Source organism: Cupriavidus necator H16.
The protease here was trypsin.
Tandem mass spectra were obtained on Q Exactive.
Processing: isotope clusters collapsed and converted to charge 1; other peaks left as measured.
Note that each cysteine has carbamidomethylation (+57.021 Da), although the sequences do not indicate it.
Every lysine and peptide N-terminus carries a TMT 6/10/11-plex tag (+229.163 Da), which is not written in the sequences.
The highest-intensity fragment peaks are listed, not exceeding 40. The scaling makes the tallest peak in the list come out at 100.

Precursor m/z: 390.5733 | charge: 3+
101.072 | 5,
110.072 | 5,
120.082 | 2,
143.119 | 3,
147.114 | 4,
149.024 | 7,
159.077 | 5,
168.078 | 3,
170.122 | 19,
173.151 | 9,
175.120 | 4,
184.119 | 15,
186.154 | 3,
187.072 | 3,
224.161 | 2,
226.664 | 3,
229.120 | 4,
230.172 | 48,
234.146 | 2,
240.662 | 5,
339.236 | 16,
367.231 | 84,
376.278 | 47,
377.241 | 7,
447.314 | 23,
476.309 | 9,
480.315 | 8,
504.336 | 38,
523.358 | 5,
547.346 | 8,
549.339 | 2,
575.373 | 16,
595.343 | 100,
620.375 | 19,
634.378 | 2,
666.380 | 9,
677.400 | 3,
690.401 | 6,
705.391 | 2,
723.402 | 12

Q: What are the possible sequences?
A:
1) HLDAGAK (secure)

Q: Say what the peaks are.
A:
- imm. H, 110.072
- int. DA-CO, 159.077
- b1^2, 184.119
- int. DA, 187.072
- y2^2, 224.161
- int. LD, 229.120
- tag ion, 230.172
- b2^2, 240.662
- a1, 339.236
- b1, 367.231
- y1, 376.278
- y2, 447.314
- b2, 480.315
- y3, 504.336
- y4, 575.373
- b3, 595.343
- b4, 666.380
- y5, 690.401
- b5-H2O, 705.391
- b5, 723.402

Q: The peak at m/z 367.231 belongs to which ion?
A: The ion b1 accounts for m/z 367.231: the first residue (H), charge 1+.

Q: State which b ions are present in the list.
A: b1, b2, b3, b4 and b5.

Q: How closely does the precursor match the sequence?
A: Using the theoretical m/z of 390.5729, one obtains an error of +0.9 ppm.

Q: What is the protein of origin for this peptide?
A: Glyceraldehyde-3-phosphate dehydrogenase (gapA, Q0K700), residues 110 to 116.